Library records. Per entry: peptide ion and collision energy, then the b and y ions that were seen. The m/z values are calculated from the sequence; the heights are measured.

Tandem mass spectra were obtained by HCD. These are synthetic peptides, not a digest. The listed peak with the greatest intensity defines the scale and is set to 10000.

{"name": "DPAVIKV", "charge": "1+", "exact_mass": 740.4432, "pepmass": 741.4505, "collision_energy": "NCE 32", "peak_list": [[284.124, 10000, "b3"], [383.193, 9800, "b4"], [626.424, 4299, "y6"], [496.277, 2800, "b5"], [246.181, 2600, "y2"], [359.265, 2400, "y3"], [213.087, 1000, "b2"], [458.334, 700, "y4"], [529.371, 300, "y5"], [624.372, 300, "b6"]]}

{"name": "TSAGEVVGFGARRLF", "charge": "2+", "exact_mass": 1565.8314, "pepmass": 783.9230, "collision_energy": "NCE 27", "peak_list": [[561.333, 10000, "y10++"], [644.841, 7798, "b13++"], [701.383, 6499, "b14++"], [545.257, 2800, "b6"], [689.883, 2700, "y13++"], [446.188, 2500, "b5"], [644.325, 2200, "b7"], [654.365, 2000, "y12++"], [435.271, 1801, "y3"], [733.399, 1700, "y14++"], [166.086, 1300, "y1"], [511.798, 1200, "y9++"], [1132.575, 1200, "b12"], [625.854, 1000, "y11++"], [1022.589, 1000, "y9"], [189.087, 900, "b2"], [719.431, 800, "y6"]]}

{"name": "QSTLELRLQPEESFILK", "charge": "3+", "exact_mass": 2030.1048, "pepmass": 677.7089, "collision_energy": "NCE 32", "peak_list": [[736.927, 10000, "y12++"], [147.113, 9404, "y1"], [801.448, 8809, "y13++"], [962.519, 8335, "y8"], [260.197, 8213, "y2"], [908.514, 5356, "y15++"], [481.763, 3691, "y8++"], [857.991, 3452, "y14++"], [952.030, 3215, "y16++"], [216.098, 2976, "b2"], [680.385, 2500, "y11++"], [187.144, 2380, "y3++"], [736.424, 2024, "y6"], [373.281, 1666, "y3"], [607.381, 1428, "y5"], [865.467, 1310, "y7"], [941.541, 1190, "b8"], [886.465, 833, "b15++"], [1069.600, 714, "b9"], [317.146, 595, "b3"], [1203.662, 595, "y10"], [520.349, 476, "y4"]]}